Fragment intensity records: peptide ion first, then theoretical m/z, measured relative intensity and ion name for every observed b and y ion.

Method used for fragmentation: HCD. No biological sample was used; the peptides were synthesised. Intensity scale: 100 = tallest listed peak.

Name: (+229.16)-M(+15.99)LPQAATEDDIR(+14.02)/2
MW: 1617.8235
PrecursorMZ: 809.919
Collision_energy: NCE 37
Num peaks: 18
189.135 20 y1
302.219 100 y2
377.206 19 b1
417.246 13 y3
490.290 7 b2
532.273 3 y4
565.278 2 y10^2
661.315 2 y5
715.401 2 b4
762.363 3 y6
786.438 2 b5
833.400 3 y7
857.475 2 b6
904.437 4 y8
1032.496 2 y9
1129.548 23 y10
1242.632 5 y11
1317.619 2 b10

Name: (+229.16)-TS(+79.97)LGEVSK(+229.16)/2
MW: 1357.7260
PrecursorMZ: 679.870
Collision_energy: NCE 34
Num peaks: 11
331.218 91 b1
376.276 90 y1
463.308 100 y2
498.216 27 b2
562.376 68 y3
668.322 8 b4
691.419 25 y4
748.440 84 y5
797.364 12 b5
861.524 76 y6
896.433 8 b6

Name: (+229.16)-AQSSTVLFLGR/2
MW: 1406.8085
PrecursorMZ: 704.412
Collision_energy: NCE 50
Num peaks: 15
175.119 100 y1
232.140 30 y2
301.207 89 b1
345.224 20 y3
429.266 56 b2
492.293 14 y4
516.298 35 b3
603.330 47 b4
605.377 8 y5
704.378 80 b5
803.446 26 b6
805.493 3 y7
892.525 2 y8
916.530 5 b7
979.557 3 y9

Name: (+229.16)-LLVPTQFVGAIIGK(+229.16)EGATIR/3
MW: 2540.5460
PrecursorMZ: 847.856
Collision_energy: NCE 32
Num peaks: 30
175.119 16 y1
343.254 29 b1
389.251 3 y3
456.338 44 b2
517.309 15 y5
530.819 7 y8^2
555.407 100 b3
587.361 10 y9^2
643.903 6 y10^2
646.352 5 y6
679.422 6 y11^2
707.933 15 y12^2
753.507 4 b5
757.467 7 y13^2
831.001 10 y14^2
881.566 14 b6
948.608 4 b14^2
994.081 96 y17^2
1013.129 11 b15^2
1028.634 5 b7
1043.615 20 y18^2
1060.631 17 y8
1100.157 16 y19^2
1127.703 6 b8
1173.715 12 y9
1184.224 6 b19^2
1184.724 4 b9
1255.761 3 b10
1286.799 4 y10
1414.858 8 y12

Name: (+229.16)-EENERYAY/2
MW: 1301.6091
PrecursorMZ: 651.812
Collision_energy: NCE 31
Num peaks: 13
182.081 27 y1
253.118 28 y2
359.213 31 b1
444.225 100 b5^2
488.255 34 b2
525.756 18 b6^2
561.275 32 b7^2
572.283 42 y4
602.298 41 b3
701.325 9 y5
731.341 54 b4
815.368 38 y6
944.411 42 y7

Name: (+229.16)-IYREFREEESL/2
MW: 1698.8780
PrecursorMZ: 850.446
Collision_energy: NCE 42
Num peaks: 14
132.102 22 y1
219.134 38 y2
343.254 100 b1
506.318 42 b2
547.819 33 b6^2
612.340 26 b7^2
662.419 19 b3
676.862 35 b8^2
741.383 33 b9^2
784.899 26 b10^2
791.461 15 b4
909.431 49 y7
938.530 22 b5
1038.474 22 y8